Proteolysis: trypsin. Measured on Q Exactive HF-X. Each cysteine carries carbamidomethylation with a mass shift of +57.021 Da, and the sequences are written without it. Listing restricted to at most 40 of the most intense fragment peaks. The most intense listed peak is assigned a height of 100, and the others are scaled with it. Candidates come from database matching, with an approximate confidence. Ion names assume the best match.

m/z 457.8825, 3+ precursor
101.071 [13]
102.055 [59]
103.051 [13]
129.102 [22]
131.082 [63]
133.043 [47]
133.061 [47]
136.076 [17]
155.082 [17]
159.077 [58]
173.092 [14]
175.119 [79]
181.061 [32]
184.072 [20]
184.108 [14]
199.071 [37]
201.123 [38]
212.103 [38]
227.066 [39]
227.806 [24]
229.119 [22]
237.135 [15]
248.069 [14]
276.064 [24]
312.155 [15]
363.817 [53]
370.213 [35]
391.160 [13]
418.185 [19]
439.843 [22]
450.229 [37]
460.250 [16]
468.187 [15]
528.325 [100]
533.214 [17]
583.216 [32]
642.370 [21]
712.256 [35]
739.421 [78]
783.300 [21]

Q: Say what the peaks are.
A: 528.325 -> y4, 175.119 -> y1, 739.421 -> y6, 102.055 -> a1, 133.043 -> immonium C(cam), 227.066 -> b2-H2O, 450.229 -> y7 2+, 712.256 -> b6-H2O, 370.213 -> y6 2+, 642.370 -> y5, 101.071 -> immonium Q

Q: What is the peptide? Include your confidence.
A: EDLDCPNPQKR
Confidence in the match: high, 99%
Alternatives: none

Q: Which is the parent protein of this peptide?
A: Collagen alpha-1(I) chain (Col1a1, P02454), residues 68 to 78.

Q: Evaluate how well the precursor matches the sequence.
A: The theoretical value, m/z 457.8822, yields a relative error of +0.6 ppm.

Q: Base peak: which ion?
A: What appears at m/z 528.325 is y4, namely the last 4 residues (PQKR), charge 1+.

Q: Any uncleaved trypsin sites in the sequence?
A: Missed cleavages: 1; C-terminal to K10.